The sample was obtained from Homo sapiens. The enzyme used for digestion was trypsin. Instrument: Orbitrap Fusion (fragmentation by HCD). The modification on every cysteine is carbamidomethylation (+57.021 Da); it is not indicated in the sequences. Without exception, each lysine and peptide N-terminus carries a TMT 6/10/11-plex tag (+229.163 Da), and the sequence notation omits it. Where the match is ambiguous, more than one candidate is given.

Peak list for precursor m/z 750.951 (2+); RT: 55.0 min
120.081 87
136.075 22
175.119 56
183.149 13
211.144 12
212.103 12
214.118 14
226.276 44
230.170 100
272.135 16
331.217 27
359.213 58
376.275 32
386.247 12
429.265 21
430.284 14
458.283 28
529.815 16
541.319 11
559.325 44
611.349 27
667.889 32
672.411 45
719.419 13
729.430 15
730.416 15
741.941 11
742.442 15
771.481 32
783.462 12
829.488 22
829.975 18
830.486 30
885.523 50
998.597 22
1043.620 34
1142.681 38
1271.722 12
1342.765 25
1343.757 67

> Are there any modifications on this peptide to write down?
No reportable modification.

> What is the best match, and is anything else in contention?
EVTIVNILTNR
Chance of being right: 99%

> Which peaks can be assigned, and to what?
y1 at 175.119; y6 at 730.416; y7 at 829.488; y9 at 1043.620; y10 at 1142.681; b1 at 359.213; b2 at 458.283; b3 at 559.325; b4 at 672.411; b5 at 771.481; b6 at 885.523; y2-17 at 272.135; b3-18 at 541.319; a1 at 331.217; a2 at 430.284; precursor-18^2 at 741.941; precursor-17^2 at 742.442; internal-VN at 214.118; whole tag at 230.170

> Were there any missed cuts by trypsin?
No.

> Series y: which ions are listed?
y1, y6, y7, y9 and y10.